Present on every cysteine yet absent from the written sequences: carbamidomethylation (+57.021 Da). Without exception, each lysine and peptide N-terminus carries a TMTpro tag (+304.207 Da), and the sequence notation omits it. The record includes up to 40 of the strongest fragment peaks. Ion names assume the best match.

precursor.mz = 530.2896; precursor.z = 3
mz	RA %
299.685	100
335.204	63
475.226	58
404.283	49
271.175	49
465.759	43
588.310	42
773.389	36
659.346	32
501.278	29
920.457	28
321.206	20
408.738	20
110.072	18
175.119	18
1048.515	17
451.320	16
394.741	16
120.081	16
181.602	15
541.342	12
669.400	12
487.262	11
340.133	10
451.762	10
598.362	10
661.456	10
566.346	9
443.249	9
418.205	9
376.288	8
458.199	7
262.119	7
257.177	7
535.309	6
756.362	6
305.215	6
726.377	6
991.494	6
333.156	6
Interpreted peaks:
mz,ion
175.119,y1 +R
418.205,y4 +GAD
475.226,y5 +G
588.310,y6 +L
659.346,y7 +A
773.389,y8 +N
920.457,y9 +F
991.494,y10 +A
1048.515,y11 +G
404.283,b1 +V
541.342,b2 +H
271.175,b2^2
598.362,b3 +G
299.685,b3^2
669.400,b4 +A
335.204,b4^2
408.738,b5^2 +F
465.759,b6^2 +N
501.278,b7^2 +A
458.199,y5-17
756.362,y8-17
376.288,a1
262.119,int(FN)
333.156,int(AFN)
110.072,immonium H
120.081,immonium F
305.215,cleaved tag
Candidate peptides:
- VHGAFNALGGADR	confident, 99%
Mass error: +1.7 ppm
Bond coverage: 10 of 12
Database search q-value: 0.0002
Protein's organism: Mus musculus
Neutral mass: 1587.847 Da

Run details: Species: Mus musculus. Sample conditions: multiplex: pooled TMTpro-16plex channels of mixed experimental conditions. The sample was digested using trypsin. Mass spectrometer: Orbitrap Eclipse. Fragmentation method: HCD.